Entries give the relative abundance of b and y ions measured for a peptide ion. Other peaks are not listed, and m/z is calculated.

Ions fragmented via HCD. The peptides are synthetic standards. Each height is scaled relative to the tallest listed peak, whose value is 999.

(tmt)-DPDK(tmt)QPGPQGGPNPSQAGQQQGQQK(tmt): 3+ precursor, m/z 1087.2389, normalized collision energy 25
[345.197, 999] b1
[376.276, 160] y1
[457.771, 80] b4++
[504.334, 90] y2
[521.800, 260] b5++
[557.277, 629] b3
[598.837, 90] b7++
[689.414, 260] y4
[711.393, 280] b9++
[739.904, 130] b10++
[757.400, 420] y12++
[768.415, 150] b11++
[817.473, 210] y5
[862.948, 240] y14++
[873.962, 529] b13++
[891.458, 160] y15++
[919.969, 200] y16++
[945.531, 190] y6
[966.005, 130] b15++
[1030.034, 330] b16++
[1032.525, 120] y18++
[1042.593, 629] b5
[1065.553, 539] b17++
[1073.590, 100] y7
[1109.562, 679] y20++
[1130.612, 360] y8
[1158.093, 220] b19++
[1196.668, 100] b7
[1201.649, 310] y9
[1222.122, 90] b20++
[1286.151, 180] b21++
[1352.220, 360] y22++
[1458.260, 430] y24++
[1513.792, 230] y12
[1746.917, 130] b13

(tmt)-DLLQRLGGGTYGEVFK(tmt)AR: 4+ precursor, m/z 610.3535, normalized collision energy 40
[175.119, 548] y1
[246.156, 78] y2
[302.211, 59] y3++
[345.197, 509] b1
[375.745, 98] y4++
[425.279, 705] y5++
[428.266, 294] b5++
[458.281, 627] b2
[489.800, 20] y6++
[513.319, 39] b7++
[518.311, 196] y7++
[570.340, 118] b9++
[571.365, 627] b3
[580.663, 39] y14+++
[599.843, 333] y8++
[603.414, 59] y3
[620.864, 392] b10++
[623.349, 20] y15+++
[650.367, 118] y9++
[661.044, 98] y16+++
[678.877, 118] y10++
[698.739, 607] y17+++
[699.424, 529] b4
[702.396, 215] b11++
[707.388, 196] y11++
[730.907, 411] b12++
[731.753, 274] b16+++
[735.899, 999] y12++
[750.482, 98] y4
[755.432, 313] b17+++
[792.441, 470] y13++
[795.428, 744] b13++
[844.962, 137] b14++
[849.551, 78] y5
[918.496, 59] b15++
[1035.615, 118] y7
[1198.678, 39] y8

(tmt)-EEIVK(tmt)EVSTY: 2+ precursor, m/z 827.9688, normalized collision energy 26
[283.129, 20] y2
[359.213, 100] b1
[488.255, 170] b2
[529.337, 130] b5++
[593.858, 519] b6++
[601.339, 140] b3
[643.392, 999] b7++
[686.908, 709] b8++
[700.408, 170] b4
[737.432, 749] b9++
[955.530, 160] y6
[1054.598, 150] y7
[1057.666, 40] b5
[1167.682, 150] y8
[1186.708, 20] b6
[1285.777, 30] b7
[1296.725, 150] y9
[1372.809, 30] b8

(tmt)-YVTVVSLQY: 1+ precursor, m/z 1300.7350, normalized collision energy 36
[393.234, 549] b1
[492.302, 500] b2
[593.350, 999] b3
[692.418, 639] b4
[791.486, 380] b5
[878.518, 240] b6
[991.603, 20] b7
[1119.661, 10] b8

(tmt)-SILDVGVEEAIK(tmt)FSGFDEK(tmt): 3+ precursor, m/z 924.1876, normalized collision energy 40
[317.202, 390] b1
[376.276, 260] y1
[430.286, 350] b2
[505.318, 460] y2
[543.370, 180] b3
[620.345, 70] y3
[658.397, 999] b4
[708.400, 70] y8++
[757.466, 210] b5
[764.942, 50] y9++
[800.461, 100] y10++
[814.487, 300] b6
[824.435, 140] y5
[857.014, 50] b12++
[911.467, 260] y6
[913.556, 120] b7
[930.548, 50] b13++
[1042.598, 90] b8
[1058.536, 210] y7
[1133.622, 90] b17++
[1171.641, 170] b9
[1242.678, 120] b10
[1355.762, 50] b11

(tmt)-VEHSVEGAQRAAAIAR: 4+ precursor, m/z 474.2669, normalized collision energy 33
[175.119, 100] y1
[246.156, 20] y2
[298.174, 509] b3++
[329.239, 50] b1
[341.690, 420] b4++
[359.240, 20] y3
[364.730, 10] y7++
[391.224, 50] b5++
[428.759, 10] y8++
[430.277, 80] y4
[441.572, 10] b10+++
[455.745, 70] b6++
[458.281, 559] b2
[464.278, 40] y9++
[479.595, 30] y14+++
[484.256, 40] b7++
[488.930, 10] b12+++
[492.789, 539] y10++
[501.314, 50] y5
[512.609, 30] b13+++
[519.775, 20] b8++
[557.310, 999] y11++
[572.352, 60] y6
[573.983, 20] b15+++
[595.340, 120] b3
[606.844, 480] y12++
[650.360, 509] y13++
[682.372, 40] b4
[718.889, 20] y14++
[768.410, 30] b13++

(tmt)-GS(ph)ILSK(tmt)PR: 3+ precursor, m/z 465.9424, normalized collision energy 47
[175.119, 999] y1
[272.172, 989] y2
[287.192, 619] b1
[315.218, 70] y3++
[358.734, 260] y4++
[415.276, 240] y5++
[454.190, 100] b2
[471.819, 90] y6++
[629.430, 40] y3
[716.462, 150] y4
[829.546, 130] y5
[942.630, 20] y6

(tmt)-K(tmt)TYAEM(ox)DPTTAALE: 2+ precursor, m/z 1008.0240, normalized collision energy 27
[148.060, 30] y1
[261.145, 100] y2
[332.182, 30] y3
[403.219, 20] y4
[504.266, 30] y5
[587.428, 50] b1
[657.344, 929] b7++
[688.476, 20] b2
[702.367, 170] y7
[705.871, 40] b8++
[756.394, 180] b9++
[806.918, 280] b10++
[817.394, 10] y8
[842.437, 559] b11++
[851.539, 40] b3
[877.955, 999] b12++
[922.576, 50] b4
[934.497, 300] b13++
[1051.619, 40] b5
[1198.654, 20] b6
[1313.681, 130] b7

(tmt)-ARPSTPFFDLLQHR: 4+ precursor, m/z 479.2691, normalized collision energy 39
[156.593, 10] y2++
[175.119, 200] y1
[277.164, 30] y4++
[312.178, 130] y2
[321.200, 10] b4++
[333.706, 20] y5++
[371.724, 230] b5++
[420.250, 40] b6++
[440.236, 320] y3
[493.785, 450] b7++
[553.320, 310] y4
[567.319, 110] b8++
[624.832, 999] b9++
[666.405, 90] y5
[681.374, 50] b10++
[742.441, 20] b5
[781.432, 70] y6
[928.500, 10] y7
[986.562, 30] b7
[1248.657, 30] b9

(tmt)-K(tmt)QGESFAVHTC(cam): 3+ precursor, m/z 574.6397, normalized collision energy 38
[179.048, 210] y1
[280.096, 230] y2
[294.218, 30] b1++
[358.247, 20] b2++
[386.758, 10] b3++
[417.155, 80] y3
[451.279, 80] b4++
[494.795, 200] b5++
[568.329, 509] b6++
[587.428, 20] b1
[603.848, 999] b7++
[653.382, 330] b8++
[1135.651, 10] b6
[1206.688, 40] b7
[1305.757, 10] b8

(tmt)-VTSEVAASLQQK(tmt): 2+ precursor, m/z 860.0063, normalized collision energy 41
[329.239, 629] b1
[376.276, 450] y1
[430.286, 290] b2
[504.334, 360] y2
[517.318, 250] b3
[632.393, 230] y3
[645.367, 20] y10++
[646.361, 999] b4
[745.429, 559] b5
[816.466, 500] b6
[832.509, 170] y5
[887.504, 300] b7
[903.546, 120] y6
[974.536, 280] b8
[1073.652, 50] y8
[1087.620, 20] b9
[1202.694, 20] y9
[1215.678, 30] b10
[1289.726, 30] y10
[1390.774, 30] y11

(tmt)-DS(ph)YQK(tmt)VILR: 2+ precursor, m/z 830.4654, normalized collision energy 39
[175.119, 999] y1
[288.203, 220] y2
[345.197, 829] b1
[401.287, 190] y3
[493.340, 60] y6++
[500.355, 180] y4
[574.871, 150] y7++
[630.326, 50] b6++
[857.613, 110] y5
[985.672, 90] y6
[1148.735, 230] y7

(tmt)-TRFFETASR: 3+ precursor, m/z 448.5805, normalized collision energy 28
[175.119, 310] y1
[217.622, 20] y4++
[244.163, 240] b2++
[262.151, 70] y2
[317.697, 50] b3++
[331.218, 30] b1
[333.188, 130] y3
[391.232, 20] b4++
[434.236, 999] y4
[455.753, 180] b5++
[506.277, 100] b6++
[541.795, 140] b7++
[563.278, 220] y5
[585.311, 200] b8++
[710.347, 60] y6
[857.415, 40] y7

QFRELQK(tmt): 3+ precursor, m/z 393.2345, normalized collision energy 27
[337.685, 20] b5++
[376.276, 999] y1
[401.714, 80] b6++
[504.334, 270] y2
[525.319, 250] y6++
[561.278, 50] b4
[617.418, 30] y3
[674.362, 130] b5